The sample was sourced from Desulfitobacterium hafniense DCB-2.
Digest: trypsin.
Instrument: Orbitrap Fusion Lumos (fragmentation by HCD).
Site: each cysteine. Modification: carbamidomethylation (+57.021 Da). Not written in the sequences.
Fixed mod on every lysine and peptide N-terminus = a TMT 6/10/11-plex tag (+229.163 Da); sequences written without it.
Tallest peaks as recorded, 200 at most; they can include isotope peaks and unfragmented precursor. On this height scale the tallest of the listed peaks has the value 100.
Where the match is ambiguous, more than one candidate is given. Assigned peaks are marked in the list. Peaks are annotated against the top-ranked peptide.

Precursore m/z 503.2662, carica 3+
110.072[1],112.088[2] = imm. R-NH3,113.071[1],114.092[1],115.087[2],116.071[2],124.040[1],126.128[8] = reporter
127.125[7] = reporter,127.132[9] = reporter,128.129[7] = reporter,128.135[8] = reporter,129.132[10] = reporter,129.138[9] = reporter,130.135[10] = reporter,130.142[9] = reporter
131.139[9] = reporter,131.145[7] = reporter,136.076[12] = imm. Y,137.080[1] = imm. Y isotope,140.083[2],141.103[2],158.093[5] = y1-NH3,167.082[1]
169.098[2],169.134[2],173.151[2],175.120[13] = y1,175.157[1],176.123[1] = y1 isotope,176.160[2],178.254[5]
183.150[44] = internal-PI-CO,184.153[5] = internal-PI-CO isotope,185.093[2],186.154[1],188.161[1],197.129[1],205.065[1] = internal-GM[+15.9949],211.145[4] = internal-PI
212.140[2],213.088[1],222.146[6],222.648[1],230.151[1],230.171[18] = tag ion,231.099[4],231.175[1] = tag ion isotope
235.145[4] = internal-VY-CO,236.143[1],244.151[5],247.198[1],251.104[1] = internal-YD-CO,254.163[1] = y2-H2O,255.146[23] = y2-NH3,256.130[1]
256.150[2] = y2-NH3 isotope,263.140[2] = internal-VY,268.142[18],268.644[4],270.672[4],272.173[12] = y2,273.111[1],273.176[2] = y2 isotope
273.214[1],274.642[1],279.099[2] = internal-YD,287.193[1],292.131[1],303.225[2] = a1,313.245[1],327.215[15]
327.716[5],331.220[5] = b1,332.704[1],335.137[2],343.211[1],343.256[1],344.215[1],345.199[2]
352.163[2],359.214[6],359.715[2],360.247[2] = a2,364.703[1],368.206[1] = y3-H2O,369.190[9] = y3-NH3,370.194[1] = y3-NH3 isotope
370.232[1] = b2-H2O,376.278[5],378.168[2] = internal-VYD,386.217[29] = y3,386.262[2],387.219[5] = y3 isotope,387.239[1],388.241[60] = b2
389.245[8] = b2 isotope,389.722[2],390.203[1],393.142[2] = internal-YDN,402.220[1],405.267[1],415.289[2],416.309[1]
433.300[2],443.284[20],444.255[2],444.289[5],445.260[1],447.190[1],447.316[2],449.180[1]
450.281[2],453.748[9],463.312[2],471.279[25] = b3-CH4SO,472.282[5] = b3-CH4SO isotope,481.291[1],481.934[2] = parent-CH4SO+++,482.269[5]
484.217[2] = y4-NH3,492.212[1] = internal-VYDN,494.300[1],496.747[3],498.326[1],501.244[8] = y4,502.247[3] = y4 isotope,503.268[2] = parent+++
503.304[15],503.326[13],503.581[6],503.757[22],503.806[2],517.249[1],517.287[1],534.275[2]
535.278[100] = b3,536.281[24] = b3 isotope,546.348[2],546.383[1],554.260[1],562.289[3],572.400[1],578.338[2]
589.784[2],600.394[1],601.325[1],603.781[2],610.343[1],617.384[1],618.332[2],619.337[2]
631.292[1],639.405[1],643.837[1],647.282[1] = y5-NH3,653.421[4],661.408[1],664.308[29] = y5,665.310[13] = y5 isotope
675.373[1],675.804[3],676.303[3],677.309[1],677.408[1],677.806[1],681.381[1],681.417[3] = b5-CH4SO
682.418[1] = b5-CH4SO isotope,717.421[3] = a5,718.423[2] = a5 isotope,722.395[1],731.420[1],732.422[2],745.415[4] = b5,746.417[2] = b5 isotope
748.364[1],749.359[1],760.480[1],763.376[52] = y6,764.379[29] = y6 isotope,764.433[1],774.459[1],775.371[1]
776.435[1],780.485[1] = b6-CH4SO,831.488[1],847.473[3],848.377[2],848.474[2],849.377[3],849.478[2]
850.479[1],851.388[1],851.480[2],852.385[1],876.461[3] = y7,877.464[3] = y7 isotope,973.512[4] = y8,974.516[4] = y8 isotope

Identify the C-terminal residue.
Arginine [R].

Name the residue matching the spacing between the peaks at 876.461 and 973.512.
The difference is 97.051, which corresponds to proline (P), residue mass 97.053.

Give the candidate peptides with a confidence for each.
TGM[+15.9949]PIVYDNPR (prob. 99%)

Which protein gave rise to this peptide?
Type III pantothenate kinase (coaX, B8FZE5), residues 94 to 104.

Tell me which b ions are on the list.
b1, b2, b3 and b5.

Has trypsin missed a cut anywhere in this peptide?
The peptide contains none.

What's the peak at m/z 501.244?
m/z 501.244 is assigned as y4, that is, the last 4 residues (DNPR), charge 1+.